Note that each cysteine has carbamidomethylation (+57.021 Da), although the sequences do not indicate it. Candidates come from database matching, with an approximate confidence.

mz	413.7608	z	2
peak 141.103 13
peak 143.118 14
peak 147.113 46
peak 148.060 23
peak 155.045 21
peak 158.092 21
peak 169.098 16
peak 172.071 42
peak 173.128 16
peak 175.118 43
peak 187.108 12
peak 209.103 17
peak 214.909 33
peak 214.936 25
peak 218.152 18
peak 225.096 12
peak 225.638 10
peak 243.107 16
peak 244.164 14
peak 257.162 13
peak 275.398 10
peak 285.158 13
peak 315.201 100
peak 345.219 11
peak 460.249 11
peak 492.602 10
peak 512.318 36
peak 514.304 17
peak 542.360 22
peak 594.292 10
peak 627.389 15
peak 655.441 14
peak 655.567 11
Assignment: GNIKVPAK
Est. probability: 99%
Formula: C37H67N11O10; Error: -0.2 ppm; Intensity explained: 50%; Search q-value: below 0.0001; Organism: Mycobacterium tuberculosis; Order taken from the database: G1-N2, K4-V5
What each peak is: 141.103 [int PA-28], 147.113 [y1], 155.045 [b2-17], 169.098 [int PA], 172.071 [b2], 218.152 [y2], 257.162 [a3], 285.158 [b3], 315.201 [y3], 512.318 [b5], 542.360 [y5], 655.441 [y6]

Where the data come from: This one is from Mycobacterium tuberculosis. The proteins had been digested by trypsin. Mass spectrometer used: Q Exactive.